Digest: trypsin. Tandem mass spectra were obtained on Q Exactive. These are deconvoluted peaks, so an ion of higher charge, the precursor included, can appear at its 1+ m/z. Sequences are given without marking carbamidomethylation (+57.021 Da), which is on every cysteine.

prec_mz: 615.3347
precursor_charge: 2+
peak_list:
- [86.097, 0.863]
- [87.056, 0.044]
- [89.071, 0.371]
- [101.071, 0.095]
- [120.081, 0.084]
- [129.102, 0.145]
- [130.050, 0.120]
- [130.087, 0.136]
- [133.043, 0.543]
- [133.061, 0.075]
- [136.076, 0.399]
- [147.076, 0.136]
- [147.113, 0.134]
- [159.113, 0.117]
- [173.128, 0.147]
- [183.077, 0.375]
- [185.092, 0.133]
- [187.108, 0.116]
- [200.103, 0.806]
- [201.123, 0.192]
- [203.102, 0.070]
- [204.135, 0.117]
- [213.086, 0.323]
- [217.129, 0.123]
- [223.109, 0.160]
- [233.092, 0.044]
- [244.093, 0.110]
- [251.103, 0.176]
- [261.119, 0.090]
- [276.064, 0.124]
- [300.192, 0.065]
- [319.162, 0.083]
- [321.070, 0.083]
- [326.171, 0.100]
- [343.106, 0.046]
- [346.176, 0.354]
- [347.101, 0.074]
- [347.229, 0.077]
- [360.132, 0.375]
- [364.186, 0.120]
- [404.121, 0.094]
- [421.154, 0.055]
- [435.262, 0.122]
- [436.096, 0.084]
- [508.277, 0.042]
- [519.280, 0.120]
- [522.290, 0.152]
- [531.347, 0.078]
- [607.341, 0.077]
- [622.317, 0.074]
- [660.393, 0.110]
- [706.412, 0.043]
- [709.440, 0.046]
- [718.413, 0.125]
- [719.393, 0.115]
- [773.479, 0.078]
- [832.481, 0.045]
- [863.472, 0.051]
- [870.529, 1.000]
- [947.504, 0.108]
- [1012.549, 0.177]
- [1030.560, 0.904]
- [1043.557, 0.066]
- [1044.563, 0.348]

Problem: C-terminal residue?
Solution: It is lysine (K).

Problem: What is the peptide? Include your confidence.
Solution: AQCPIELATVK (0.90)

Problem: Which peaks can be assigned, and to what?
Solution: 86.097 -> Imm-L/I, 101.071 -> Imm-Q, 129.102 -> y1-H2O, 130.087 -> y1-NH3, 133.043 -> Imm-C(cam), 147.113 -> y1, 173.128 -> internal TV-CO, 183.077 -> b2-NH3, 200.103 -> b2, 201.123 -> internal TV, 343.106 -> b3-NH3, 347.229 -> y3, 360.132 -> b3, 531.347 -> y5, 660.393 -> y6, 773.479 -> y7, 870.529 -> y8, 1012.549 -> y9-H2O, 1030.560 -> y9

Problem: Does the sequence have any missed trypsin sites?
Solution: Count: 0.

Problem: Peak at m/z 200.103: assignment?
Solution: mz=200.103; ion=b2; description=the first 2 residues (AQ), charge 1+